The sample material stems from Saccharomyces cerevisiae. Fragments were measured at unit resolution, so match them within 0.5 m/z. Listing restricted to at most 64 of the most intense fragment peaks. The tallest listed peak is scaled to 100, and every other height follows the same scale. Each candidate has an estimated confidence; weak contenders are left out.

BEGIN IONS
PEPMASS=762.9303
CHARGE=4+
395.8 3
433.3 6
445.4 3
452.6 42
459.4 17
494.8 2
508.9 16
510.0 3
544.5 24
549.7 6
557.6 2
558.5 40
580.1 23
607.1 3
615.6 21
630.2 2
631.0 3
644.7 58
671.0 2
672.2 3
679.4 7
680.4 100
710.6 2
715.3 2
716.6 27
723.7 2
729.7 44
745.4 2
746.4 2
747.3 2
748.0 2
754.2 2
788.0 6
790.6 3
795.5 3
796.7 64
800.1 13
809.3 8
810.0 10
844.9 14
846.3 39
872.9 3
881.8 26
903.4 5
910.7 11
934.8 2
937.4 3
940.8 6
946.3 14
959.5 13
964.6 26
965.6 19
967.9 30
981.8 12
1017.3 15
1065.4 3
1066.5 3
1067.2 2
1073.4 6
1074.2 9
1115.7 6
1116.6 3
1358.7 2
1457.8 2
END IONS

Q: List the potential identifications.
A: (+229.16)-NK(+229.16)SEVAAEAVC(+57.02)AMNPDLK(+229.16)GK(+229.16) (0.99)

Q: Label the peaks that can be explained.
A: y3++ 395.8; y2 433.3; y4++ 452.6; b4++ 459.4; b5++ 508.9; b6++ 544.5; y6++ or y11-H2O+++ 558.5; b7++ 580.1; y7++ 615.6; b8++ 644.7; y9++ 716.6; b10++ 729.7; y3 790.6; y10++ 796.7; b12++ 844.9; y11++ 846.3; y12++ 881.8; b13++ 910.7; y13++ 946.3; b14++ 967.9; y14++ 981.8; y15++ 1017.3; y16++ 1066.5; b16++ 1073.4; y6 1115.7; y6 iso1 1116.6; b9 1358.7; b10 1457.8

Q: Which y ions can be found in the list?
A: y2, y3, y4, y6, y7, y9, y10, y11, y12, y13, y14, y15 and y16.

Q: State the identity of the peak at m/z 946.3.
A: That's y13++ at m/z 946.3, in other words the last 13 residues (EAVCAMNPDLKGK), charge 2+.